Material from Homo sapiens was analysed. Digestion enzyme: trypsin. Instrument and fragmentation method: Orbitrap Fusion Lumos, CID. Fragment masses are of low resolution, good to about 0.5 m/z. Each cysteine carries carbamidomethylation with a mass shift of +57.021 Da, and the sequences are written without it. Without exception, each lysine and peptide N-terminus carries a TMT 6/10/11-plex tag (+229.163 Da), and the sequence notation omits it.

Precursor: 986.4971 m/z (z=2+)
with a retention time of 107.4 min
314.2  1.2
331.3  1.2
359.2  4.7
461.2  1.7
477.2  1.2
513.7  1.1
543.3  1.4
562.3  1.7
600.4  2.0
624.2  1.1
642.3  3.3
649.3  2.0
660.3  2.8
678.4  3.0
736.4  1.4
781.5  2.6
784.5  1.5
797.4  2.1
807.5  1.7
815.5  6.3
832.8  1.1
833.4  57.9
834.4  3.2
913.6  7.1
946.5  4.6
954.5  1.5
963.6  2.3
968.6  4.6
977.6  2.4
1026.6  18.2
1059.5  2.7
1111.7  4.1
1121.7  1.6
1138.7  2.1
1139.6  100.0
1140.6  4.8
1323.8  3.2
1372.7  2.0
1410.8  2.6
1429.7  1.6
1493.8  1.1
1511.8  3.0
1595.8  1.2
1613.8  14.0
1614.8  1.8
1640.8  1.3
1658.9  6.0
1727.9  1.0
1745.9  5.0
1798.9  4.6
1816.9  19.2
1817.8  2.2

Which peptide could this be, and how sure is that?
EPSGPSELIPSSTFSAH
Confidence: 99%
Competing matches: none in contention

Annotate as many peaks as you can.
314.2 = y3, 331.3 = a1, 359.2 = b1, 461.2 = y4, 543.3 = b3, 562.3 = y5, 600.4 = b4, 649.3 = y6, 736.4 = y7, 815.5 = y8-H2O, 833.4 = y8, 834.4 = y8 M+1, 913.6 = b7, 946.5 = y9, 977.6 = parent-H2O 2+, 1026.6 = b8, 1059.5 = y10, 1111.7 = a9, 1139.6 = b9, 1140.6 = b9 M+1, 1323.8 = b11, 1410.8 = b12, 1493.8 = b13-H2O, 1511.8 = b13, 1595.8 = y16-H2O, 1613.8 = y16, 1614.8 = y16 M+1, 1658.9 = b14, 1727.9 = b15-H2O, 1745.9 = b15, 1798.9 = b16-H2O, 1816.9 = b16, 1817.8 = b16 M+1

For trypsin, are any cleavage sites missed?
Zero.

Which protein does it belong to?
Protein LTV1 homolog (LTV1, Q96GA3), residues 74 to 90.